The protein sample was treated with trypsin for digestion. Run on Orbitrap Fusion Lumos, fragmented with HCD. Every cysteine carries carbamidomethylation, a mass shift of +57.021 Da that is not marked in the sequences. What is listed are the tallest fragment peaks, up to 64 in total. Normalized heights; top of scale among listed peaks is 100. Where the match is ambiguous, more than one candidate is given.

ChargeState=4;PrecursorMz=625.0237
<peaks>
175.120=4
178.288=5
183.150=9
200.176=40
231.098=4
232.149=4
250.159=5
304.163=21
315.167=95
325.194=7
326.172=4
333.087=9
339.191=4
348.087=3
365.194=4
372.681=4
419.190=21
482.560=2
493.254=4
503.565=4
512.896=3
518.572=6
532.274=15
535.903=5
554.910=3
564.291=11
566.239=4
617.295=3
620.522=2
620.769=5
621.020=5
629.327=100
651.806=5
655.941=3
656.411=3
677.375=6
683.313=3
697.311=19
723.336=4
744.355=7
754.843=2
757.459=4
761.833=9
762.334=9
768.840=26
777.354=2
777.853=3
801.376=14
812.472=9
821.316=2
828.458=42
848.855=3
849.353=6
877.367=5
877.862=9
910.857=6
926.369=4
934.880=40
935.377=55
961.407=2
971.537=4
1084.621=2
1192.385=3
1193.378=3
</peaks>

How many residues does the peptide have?
Peptide length = 21 residues.

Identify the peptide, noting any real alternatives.
1. LNHQAISATHCCE[+14.0157]CGDPIDER (high)

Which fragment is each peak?
y1 175.120, y2 304.163, y3 419.190, y4 532.274, y5 629.327, y5^2 315.167, y6 744.355, y6^2 372.681, y7 801.376, y8 961.407, y15^2 910.857, b3 365.194, b4 493.254, b5 564.291, b6 677.375, b6^2 339.191, b11^2 617.295, b12^2 697.311, b13^2 768.840, b13^3 512.896, b14^2 848.855, b14^3 566.239, b15^2 877.367, b16^2 934.880, b17^3 655.941, b16-NH3^2 926.369, precursor-H2O^4 620.522, precursor-NH3^4 620.769, internal DPI 326.172, internal CGD 333.087, precursor-NH3^4 M+1 621.020, b14^2 M+1 849.353, b15^2 M+1 877.862, b16^2 M+1 935.377

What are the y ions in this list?
y1, y2, y3, y4, y5, y6, y7, y8 and y15.